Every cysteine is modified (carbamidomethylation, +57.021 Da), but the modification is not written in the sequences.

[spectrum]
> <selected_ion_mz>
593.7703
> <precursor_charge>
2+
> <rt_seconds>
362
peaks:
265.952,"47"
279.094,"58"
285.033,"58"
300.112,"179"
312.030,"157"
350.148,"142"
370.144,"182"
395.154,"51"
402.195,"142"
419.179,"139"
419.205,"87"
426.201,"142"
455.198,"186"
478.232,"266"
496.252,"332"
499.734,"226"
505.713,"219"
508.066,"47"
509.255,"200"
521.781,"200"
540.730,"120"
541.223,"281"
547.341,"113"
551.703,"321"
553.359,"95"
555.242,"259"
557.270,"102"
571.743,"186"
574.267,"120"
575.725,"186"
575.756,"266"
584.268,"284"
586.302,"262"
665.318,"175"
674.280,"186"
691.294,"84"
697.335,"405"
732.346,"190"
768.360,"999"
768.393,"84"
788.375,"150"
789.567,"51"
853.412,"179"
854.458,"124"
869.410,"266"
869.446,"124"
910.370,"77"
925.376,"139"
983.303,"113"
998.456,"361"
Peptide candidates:
- STETASNPN(+0.98)HK [favoured]
Fragment assignments: int PN(+0.98)H at 350.148; b4 at 419.179; y8-H2O^2 at 426.201; y4 at 496.252; y9^2 at 499.734; b7 at 691.294; y6 at 697.335; y7 at 768.360; y8 at 869.410; y9 at 998.456

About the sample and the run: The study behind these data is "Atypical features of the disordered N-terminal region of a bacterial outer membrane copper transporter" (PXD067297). Species: Caulobacter vibrioides NA1000. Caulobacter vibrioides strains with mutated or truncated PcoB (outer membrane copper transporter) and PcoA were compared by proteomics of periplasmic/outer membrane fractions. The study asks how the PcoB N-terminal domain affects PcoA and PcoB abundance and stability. Recorded for this sample: strain: NA1000; medium: PYE. Cleaved with trypsin. Mass spectrometer used: timsTOF Pro.